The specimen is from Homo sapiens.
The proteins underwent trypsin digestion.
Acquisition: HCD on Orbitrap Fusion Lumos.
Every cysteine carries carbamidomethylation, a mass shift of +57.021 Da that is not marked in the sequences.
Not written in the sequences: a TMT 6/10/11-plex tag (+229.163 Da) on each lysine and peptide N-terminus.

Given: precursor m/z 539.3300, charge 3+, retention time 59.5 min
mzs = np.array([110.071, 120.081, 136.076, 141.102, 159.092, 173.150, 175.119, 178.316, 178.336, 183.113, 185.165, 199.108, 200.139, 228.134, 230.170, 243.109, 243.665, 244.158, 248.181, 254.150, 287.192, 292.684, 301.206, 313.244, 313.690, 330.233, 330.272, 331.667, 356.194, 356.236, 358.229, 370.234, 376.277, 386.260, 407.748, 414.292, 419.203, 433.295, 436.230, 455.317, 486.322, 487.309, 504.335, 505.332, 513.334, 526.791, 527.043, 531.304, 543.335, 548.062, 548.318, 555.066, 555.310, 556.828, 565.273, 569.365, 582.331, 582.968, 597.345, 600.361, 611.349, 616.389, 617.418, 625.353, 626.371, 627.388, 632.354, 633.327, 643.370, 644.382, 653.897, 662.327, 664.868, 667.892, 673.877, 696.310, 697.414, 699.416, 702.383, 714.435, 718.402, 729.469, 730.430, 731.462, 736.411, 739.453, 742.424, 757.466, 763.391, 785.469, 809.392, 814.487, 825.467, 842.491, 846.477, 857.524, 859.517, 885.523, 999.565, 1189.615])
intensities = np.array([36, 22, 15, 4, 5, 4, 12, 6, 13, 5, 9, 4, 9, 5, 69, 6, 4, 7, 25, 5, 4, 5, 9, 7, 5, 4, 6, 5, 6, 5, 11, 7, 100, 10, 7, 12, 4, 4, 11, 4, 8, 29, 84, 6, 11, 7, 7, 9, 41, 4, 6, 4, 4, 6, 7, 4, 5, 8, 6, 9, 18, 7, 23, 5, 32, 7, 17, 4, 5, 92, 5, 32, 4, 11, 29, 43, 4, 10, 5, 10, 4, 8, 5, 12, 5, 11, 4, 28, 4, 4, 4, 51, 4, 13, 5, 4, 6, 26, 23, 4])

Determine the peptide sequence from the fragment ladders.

The precursor's neutral mass is 1614.968 Da, given m/z 539.3300 and charge 3+.

The y ions, taken from the C-terminus, build up from water plus a proton (19.018):
y1 376.277: +357.259 = K(+229.16)
y2 504.335: +128.058 = Q
y3 617.418: +113.083 = L/I
y4 731.462: +114.044 = N
y(n) 859.517: +128.055 = a gap, perhaps Q, or A + G
MH+ - last y ion: 756.46 = a gap of unknown composition

b ions: N-terminus first, starting mass one proton (1.007):
b1 301.206: +300.199 = A with the terminal +229.16
b2 414.292: +113.086 = L/I
b3 543.335: +129.043 = E
b4 644.382: +101.047 = T
b5 757.466: +113.084 = L/I
b6 814.487: +57.021 = G
b7 885.523: +71.036 = A
b8 999.565: +114.042 = N
Interval from the last b ion to the full peptide (MH+ less H2O): 598.40 = a gap of unknown composition

Assigned peptide ALETIGANLQK, theoretical mass 1614.971 Da. Telling L from I takes more than these masses.

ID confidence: near certain, 99%
Peak labels:
376.277,y1
504.335,y2
617.418,y3
731.462,y4
859.517,y6
301.206,b1
414.292,b2
543.335,b3
644.382,b4
757.466,b5
814.487,b6
885.523,b7
999.565,b8
486.322,y2-H2O
487.309,y2-NH3
244.158,y2-NH3²⁺
714.435,y4-NH3
785.469,y5-NH3
842.491,y6-NH3
626.371,b4-H2O
739.453,b5-H2O
616.389,a4
729.469,a5
857.524,a7
200.139,internal NL-CO
228.134,internal NL
243.109,internal GAN
356.194,internal NLQ
230.170,intact tag